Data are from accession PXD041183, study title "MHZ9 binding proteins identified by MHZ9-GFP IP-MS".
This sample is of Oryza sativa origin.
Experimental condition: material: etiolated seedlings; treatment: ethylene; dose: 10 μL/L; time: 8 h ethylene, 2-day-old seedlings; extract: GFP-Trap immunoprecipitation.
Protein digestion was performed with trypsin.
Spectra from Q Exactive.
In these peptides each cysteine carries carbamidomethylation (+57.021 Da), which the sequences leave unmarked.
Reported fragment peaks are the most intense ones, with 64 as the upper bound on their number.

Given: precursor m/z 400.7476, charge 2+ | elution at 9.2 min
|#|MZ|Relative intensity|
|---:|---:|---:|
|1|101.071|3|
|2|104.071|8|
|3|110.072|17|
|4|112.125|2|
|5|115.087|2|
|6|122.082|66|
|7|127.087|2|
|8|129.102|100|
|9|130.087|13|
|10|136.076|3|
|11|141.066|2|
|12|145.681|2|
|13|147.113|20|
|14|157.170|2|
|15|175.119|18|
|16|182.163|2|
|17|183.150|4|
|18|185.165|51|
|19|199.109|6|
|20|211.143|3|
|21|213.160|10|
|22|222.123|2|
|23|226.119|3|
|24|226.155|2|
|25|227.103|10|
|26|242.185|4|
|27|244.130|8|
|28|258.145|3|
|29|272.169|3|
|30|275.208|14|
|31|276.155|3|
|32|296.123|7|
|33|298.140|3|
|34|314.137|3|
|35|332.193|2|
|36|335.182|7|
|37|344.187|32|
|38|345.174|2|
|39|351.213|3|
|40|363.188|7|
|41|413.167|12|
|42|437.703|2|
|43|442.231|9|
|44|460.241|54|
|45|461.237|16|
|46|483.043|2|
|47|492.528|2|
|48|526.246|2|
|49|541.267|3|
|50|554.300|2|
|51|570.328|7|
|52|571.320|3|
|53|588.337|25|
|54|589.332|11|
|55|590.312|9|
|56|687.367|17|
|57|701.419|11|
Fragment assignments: 129.102 [y1-H2O] | 130.087 [y1-NH3] | 147.113 [y1] | 185.165 [a2] | 211.143 [b4-NH3^2] | 213.160 [b2] | 258.145 [y2-H2O] | 276.155 [y2] | 296.123 [int PSE-H2O] | 314.137 [int PSE] | 345.174 [y3-H2O] | 351.213 [y6^2] | 363.188 [y3] | 442.231 [y4-H2O] | 460.241 [y4] | 570.328 [y5-H2O] | 588.337 [y5] | 701.419 [y6]
Top hit: VLKPSEK, probability 99%
Formula: C36H65N9O11; Calculated monoisotopic mass: 799.4804 Da; Intensity explained: 52%; Cleavages seen: 6 of 6; Observed mass: 799.481 Da; Residues whose order the peaks leave open: none